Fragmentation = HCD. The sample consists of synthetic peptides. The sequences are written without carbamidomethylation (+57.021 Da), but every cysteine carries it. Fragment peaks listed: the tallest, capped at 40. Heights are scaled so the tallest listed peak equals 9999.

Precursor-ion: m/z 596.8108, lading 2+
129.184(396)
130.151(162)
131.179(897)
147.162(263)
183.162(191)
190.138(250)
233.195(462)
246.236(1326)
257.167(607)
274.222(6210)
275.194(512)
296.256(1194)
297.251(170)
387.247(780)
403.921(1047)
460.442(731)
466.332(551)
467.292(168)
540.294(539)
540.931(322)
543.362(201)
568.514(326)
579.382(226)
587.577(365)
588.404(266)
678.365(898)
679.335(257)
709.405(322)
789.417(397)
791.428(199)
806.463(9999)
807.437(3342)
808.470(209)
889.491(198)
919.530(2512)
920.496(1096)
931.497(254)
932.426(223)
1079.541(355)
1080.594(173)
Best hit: ICIPNEYRK
P(correct): 0.60
Could also be: none close
Fragment annotation: 1079.541 [y8]